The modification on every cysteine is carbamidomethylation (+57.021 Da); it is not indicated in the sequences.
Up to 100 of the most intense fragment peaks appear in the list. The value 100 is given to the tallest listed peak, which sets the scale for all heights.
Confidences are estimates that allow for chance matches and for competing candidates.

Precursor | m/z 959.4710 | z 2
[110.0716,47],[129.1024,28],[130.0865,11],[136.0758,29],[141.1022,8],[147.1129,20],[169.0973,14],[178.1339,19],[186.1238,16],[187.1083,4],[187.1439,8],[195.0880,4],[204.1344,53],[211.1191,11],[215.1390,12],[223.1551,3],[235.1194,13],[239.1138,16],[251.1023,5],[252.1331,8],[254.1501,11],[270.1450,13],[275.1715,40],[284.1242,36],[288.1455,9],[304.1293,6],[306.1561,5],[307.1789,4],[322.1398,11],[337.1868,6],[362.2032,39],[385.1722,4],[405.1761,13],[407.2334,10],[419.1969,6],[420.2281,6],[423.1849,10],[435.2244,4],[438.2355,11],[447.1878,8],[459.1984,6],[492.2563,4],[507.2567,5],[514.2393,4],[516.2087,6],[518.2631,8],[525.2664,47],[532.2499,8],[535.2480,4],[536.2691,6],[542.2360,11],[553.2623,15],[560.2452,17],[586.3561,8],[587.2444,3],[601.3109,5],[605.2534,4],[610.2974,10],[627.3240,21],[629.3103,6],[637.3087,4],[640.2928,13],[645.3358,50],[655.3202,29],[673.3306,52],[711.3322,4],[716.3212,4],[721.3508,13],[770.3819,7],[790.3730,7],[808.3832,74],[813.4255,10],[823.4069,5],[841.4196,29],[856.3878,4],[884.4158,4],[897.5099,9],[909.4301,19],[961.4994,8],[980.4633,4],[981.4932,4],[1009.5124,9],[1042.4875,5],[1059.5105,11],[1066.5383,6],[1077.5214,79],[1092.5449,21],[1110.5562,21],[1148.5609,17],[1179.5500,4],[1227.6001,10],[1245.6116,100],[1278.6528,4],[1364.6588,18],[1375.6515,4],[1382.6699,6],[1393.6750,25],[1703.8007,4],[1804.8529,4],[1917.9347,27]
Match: ITGYTHPAPATPADYSAGK 0.99
Modifications: none
Mass error: +0.3 ppm
Explained intensity: 83%
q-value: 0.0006
Order taken from the database: G3-Y4
Peak identities:
110.07	immonium H
129.10	y1-H2O
130.09	y1-NH3
136.08	immonium Y
141.10	PA-CO internal
147.11	y1
169.10	PA internal
186.12	y2-H2O
187.11	y2-NH3
187.14	a2
204.13	y2
211.12	TH-CO internal
215.14	b2
235.12	HP internal
239.11	TH internal
251.10	YS internal
252.13	PAT-H2O internal
254.15	b3-H2O
270.15	PAT internal
275.17	y3
284.12	PAD internal
304.13	TGY-H2O internal
306.16	HPA internal
322.14	TGY internal
337.19	PAPA internal
362.20	y4
385.17	TPAD internal
423.18	TGYT internal
435.22	b4
438.24	PAPAT internal
447.19	PADY internal
459.20	GYTH internal
507.26	y5-H2O
518.26	b5-H2O
525.27	y5
536.27	b5
553.26	PATPAD internal
605.25	PADYSA internal
640.29	y6
645.34	a6
655.32	b6-H2O
673.33	b6
711.33	y7
770.38	b7
790.37	y8-H2O
808.38	y8
813.43	a8
823.41	b8-H2O
841.42	b8
909.43	y9
980.46	y10
1009.51	b10
1059.51	y11-H2O
1077.52	y11
1092.54	b11-H2O
1110.56	b11
1148.56	y12
1227.60	y13-H2O
1245.61	y13
1278.65	b13
1364.66	y14-H2O
1382.67	y14
1393.68	b14
1703.80	y17
1804.85	y18
1917.93	precursor

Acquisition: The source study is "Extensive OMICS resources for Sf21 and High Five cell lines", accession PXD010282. The study covers Spodoptera frugiperda and Trichoplusia ni. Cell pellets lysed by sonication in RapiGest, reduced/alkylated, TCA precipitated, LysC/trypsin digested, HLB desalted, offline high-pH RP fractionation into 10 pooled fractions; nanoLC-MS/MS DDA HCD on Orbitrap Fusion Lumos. Sample conditions: strain: Sf21; material: cells; extract: tryptic peptides, high pH reversed-phase prefractionated; method: MaxQuant Andromeda peak list, HCD FTMS. The digesting enzyme was trypsin. Fragment m/z values are singly charged equivalents where a charge could be assigned, and as recorded otherwise.